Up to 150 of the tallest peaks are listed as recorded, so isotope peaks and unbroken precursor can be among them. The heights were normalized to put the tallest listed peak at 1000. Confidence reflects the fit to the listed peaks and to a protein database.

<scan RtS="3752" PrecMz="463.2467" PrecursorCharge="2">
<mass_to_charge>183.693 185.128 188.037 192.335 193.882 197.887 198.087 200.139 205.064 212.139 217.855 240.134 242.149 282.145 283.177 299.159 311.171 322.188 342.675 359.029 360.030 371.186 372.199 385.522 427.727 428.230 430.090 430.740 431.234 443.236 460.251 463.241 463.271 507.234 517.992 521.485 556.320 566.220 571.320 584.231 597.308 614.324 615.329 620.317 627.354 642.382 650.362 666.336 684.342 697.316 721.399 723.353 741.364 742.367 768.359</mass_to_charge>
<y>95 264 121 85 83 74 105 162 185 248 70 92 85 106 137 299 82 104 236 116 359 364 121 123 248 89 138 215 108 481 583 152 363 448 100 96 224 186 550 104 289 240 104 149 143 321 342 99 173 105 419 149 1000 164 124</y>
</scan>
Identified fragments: 460.251 is y4, 597.308 is y5, 299.159 is y5++, 684.342 is y6, 342.675 is y6++, 741.364 is y7, 371.186 is y7++, 427.727 is y8++, 185.128 is b2, 242.149 is b3, 666.336 is y6-H2O, 723.353 is y7-H2O, 311.171 is b4-H2O, 428.230 is y8++ iso1, 742.367 is y7 iso1
Matches:
#1 ALGSHGIDR [99%]
Mods: none; Precursor error: +1.2 ppm; Share of listed intensity explained: 35%; Cleavages seen: 5 of 8; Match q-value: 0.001; From protein: Calcineurin-like phosphoesterase domain-containing protein (CT0725, Q8KEG4); Protein's organism: Chlorobaculum tepidum; Order not shown by the fragments: G6-R9

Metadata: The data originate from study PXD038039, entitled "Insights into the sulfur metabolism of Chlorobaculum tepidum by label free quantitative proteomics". The biological source of the sample is Chlorobaculum tepidum TLS. Recorded for this sample: material: whole cell lysate; time: 40 hours post incubation. Protein cleavage by trypsin. The experiment used HCD for fragmentation.